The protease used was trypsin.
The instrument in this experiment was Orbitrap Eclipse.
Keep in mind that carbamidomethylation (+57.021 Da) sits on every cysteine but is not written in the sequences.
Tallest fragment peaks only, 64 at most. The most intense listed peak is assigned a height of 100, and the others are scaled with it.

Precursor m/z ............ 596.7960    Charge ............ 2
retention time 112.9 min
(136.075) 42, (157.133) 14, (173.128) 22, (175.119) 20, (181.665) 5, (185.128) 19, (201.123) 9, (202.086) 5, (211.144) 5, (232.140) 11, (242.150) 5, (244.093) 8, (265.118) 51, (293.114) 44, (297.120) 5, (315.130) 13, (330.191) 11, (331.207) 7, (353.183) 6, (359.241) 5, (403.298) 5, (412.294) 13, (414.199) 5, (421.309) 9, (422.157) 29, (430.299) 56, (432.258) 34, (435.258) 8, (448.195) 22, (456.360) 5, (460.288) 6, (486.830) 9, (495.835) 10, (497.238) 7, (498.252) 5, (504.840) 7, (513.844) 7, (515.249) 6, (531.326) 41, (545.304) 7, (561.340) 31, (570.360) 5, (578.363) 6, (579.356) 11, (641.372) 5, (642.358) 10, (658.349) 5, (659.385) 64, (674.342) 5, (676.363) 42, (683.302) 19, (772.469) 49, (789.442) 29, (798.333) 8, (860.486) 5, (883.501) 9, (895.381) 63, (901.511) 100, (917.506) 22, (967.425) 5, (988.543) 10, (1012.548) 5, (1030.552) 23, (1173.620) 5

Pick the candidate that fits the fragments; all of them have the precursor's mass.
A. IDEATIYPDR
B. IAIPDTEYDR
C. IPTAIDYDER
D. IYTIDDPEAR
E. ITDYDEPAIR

Selected: B, IAIPDTEYDR.

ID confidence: 0.99
Assigned peaks: {"y1": 175.12, "y5": 683.30, "y6": 798.33, "y7": 895.38, "y7 2+": 448.20, "b2": 185.13, "a2": 157.13, "immonium Y": 136.08}
Apparently also in the isolation window: YEELQVTVGR (2+), giving y2 232.14, b2 293.11, b3 422.16, y4 432.26, y5 531.33, y6 659.39, y7 772.47, y8 901.51, y9 1030.55